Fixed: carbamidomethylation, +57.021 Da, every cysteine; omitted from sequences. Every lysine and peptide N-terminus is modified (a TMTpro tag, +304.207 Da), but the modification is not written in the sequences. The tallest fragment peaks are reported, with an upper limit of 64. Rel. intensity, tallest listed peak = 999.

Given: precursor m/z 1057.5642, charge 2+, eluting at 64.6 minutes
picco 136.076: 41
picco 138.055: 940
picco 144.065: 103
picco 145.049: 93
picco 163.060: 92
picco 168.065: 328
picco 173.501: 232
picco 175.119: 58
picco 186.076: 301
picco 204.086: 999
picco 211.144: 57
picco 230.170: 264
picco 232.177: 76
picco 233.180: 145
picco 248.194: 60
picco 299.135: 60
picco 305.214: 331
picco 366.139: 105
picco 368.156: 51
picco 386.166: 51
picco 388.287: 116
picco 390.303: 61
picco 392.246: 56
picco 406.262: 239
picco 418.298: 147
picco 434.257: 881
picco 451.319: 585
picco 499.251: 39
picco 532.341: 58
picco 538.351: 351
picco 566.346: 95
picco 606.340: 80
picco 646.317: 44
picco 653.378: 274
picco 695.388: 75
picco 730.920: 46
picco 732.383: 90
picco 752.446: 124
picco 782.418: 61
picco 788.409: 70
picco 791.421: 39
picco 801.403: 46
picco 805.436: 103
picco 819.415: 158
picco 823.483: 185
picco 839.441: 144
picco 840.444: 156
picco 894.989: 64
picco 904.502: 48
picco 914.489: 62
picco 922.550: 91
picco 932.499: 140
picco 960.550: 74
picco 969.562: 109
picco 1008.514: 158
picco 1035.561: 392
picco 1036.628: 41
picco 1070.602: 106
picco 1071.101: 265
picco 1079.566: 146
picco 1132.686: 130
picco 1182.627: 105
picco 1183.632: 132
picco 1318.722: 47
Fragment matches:
y1 +K	451.319
y2 +D	566.346
y3 +E	695.388
y4 +S	782.418
y5 +G	839.441
y7 +PV	1035.561
y8 +F	1182.627
b1 +E	434.257
b4 +PSN	732.383
b5 +S	819.415
b6 +I	932.499
b7 +F	1079.566
b5-18	801.403
b6-18	914.489
a1	406.262
a5	791.421
a6	904.502
int(PSN)	299.135
int(PSNS)	386.166
int(PSNSI)	499.251
int(PSNSIF)	646.317
tag ion	305.214
y8 M+1	1183.632
Leading candidate: EPSNSIFPVGSEDK
Conf.: high
PTMs: only the fixed ones; Chemical formula: C81[13C]14H150N18[15N]4O31; Theoretical neutral mass: 2113.1188 Da; Precursor mass error: -2.4 ppm; Intensity explained: 37%; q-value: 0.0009; Precursor neutral mass: 2113.114 Da

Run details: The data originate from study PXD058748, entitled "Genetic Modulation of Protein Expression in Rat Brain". Material from Rattus norvegicus was analysed. Experimental condition: material: whole brain. Proteins were subjected to digestion with trypsin. Note that the data were acquired on Orbitrap Fusion with HCD fragmentation.